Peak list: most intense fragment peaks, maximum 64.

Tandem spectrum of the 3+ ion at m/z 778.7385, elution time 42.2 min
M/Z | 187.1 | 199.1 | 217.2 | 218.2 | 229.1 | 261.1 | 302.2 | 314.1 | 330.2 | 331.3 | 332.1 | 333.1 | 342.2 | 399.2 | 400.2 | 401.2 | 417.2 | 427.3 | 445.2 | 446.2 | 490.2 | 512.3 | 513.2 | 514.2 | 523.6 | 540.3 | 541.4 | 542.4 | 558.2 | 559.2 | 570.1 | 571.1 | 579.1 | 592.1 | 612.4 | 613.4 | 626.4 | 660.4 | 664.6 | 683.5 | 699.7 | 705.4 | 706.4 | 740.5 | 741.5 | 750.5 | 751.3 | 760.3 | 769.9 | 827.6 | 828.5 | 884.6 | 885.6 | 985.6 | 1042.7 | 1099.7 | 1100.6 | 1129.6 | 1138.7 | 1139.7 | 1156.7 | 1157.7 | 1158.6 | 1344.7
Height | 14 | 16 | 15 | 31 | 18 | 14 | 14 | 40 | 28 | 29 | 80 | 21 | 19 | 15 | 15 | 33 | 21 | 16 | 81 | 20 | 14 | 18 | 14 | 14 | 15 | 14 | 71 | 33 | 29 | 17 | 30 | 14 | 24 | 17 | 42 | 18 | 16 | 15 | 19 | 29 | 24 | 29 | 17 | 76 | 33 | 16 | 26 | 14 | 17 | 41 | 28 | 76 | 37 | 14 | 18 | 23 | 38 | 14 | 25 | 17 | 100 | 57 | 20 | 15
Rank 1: DTDLLFLTAGMGGGTGSGAAPIIAK (99%)
Modifications: none | Formula: C102H168N26O34S | Error: -0.0 ppm | Intensity explained: 68% | Cleavages seen: 18 of 24 | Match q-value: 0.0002 | Neutral mass: 2333.194 Da | Residues whose order the peaks leave open: D1-T2, L7-A9, G10-M11, P21-I22, A24-K25
Fragment matches: y2 (218.2); y3 (331.3); y5 (541.4); y6 (612.4); y7 (683.5); y8 (740.5); y9 (827.6); y10 (884.6); y11 (985.6); y12 (1042.7); y13 (1099.7); y14 (1156.7); y14^2 (579.1); y16 (1344.7); b2 (217.2); b3 (332.1); b4 (445.2); b5 (558.2); b6 (705.4); y14-H2O (1138.7); y14-H2O^2 (570.1); b2-H2O (199.1); b4-H2O (427.3); b5-H2O (540.3); a4 (417.2); b4 13C (446.2); y5 13C (542.4); y6 13C (613.4); b6 13C (706.4); y8 13C (741.5); y9 13C (828.5); y10 13C (885.6); y14-H2O 13C (1139.7); y14 13C (1157.7)

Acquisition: Conditions of this sample: organism: enrichment culture (Acetobacterium wieringae and Comamonas sp.); material: cells; medium: H2/bicarbonate minimal medium; treatment: no isoprene; time: 10 days. Proteins were subjected to digestion with trypsin. For these measurements the instrument was Orbitrap Fusion Lumos and fragmentation was done by HCD. Fragments were measured at unit resolution, so match them within 0.5 m/z.